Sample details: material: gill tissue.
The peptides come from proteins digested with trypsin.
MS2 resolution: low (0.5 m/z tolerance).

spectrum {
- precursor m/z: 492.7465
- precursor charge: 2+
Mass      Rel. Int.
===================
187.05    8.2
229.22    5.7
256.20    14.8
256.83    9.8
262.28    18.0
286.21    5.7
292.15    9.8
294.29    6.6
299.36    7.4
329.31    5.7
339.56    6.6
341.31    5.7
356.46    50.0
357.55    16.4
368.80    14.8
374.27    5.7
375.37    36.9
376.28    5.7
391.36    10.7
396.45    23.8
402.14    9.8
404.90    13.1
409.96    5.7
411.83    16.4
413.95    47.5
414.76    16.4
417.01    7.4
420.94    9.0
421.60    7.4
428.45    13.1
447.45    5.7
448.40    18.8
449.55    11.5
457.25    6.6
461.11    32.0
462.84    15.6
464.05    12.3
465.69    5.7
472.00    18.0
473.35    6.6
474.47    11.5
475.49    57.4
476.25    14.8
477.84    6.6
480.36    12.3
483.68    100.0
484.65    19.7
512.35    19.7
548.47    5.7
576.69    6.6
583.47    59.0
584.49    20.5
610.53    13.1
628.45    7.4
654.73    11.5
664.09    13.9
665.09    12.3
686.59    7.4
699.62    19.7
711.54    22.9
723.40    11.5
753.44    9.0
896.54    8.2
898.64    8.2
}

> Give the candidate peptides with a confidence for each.
1. ASDGAAHLSR [99%]

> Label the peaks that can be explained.
b3-H2O	256.20
y2	262.28
y7++	356.46
a5	374.27
y3	375.37
y3 iso1	376.28
b5	402.14
y8++	413.95
y9++	457.25
b6	473.35
precursor-H2O++	483.68
y4	512.35
y5	583.47
y5 iso1	584.49
y7	711.54
b8	723.40
y9-NH3	896.54

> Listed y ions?
y2, y3, y4, y5, y7, y8 and y9.